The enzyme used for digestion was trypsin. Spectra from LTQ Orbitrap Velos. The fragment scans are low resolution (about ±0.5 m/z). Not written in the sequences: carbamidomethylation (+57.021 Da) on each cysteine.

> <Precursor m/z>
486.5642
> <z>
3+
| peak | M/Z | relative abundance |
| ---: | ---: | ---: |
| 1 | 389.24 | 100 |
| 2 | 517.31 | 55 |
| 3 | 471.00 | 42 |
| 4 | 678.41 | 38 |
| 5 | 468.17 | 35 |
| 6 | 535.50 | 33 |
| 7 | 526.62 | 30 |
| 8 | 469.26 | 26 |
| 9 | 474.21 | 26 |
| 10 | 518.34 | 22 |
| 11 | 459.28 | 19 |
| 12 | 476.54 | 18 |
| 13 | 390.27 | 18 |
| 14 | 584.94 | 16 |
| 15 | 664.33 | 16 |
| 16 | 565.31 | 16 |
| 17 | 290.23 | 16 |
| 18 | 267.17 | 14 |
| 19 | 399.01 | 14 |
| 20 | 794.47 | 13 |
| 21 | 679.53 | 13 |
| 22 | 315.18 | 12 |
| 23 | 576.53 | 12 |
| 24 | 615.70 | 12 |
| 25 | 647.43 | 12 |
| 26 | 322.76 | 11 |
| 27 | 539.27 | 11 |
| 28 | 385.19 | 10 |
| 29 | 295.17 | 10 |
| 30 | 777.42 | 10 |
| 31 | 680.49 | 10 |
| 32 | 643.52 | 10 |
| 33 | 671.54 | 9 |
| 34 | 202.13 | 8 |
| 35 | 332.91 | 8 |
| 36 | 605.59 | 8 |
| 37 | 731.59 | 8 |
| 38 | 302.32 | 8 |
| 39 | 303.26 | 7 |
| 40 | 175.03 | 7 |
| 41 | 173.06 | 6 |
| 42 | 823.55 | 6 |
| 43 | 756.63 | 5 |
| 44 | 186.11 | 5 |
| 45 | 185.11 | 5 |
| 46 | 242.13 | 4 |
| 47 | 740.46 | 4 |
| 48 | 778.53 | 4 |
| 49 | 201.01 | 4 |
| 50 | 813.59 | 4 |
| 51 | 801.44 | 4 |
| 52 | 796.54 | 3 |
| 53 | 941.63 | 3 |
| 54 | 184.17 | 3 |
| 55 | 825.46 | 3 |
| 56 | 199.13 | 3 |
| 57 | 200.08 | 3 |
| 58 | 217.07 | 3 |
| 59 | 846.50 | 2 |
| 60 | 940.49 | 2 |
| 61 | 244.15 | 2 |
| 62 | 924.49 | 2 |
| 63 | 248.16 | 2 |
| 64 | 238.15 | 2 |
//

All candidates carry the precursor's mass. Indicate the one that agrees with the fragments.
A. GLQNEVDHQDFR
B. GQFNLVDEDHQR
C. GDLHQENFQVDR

Answer: C (GDLHQENFQVDR). Count the b and y ions that match: 3 for A, 4 for B and 15 for C.

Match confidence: near certain, 99%
Labelled peaks: 173.06 [b2]; 175.03 [y1]; 290.23 [y2]; 332.91 [y5++]; 389.24 [y3]; 390.27 [y3 isotope]; 471.00 [b8++]; 517.31 [y4]; 535.50 [b9++]; 584.94 [b10++]; 643.52 [y10++]; 647.43 [y5-NH3]; 664.33 [y5]; 794.47 [b7]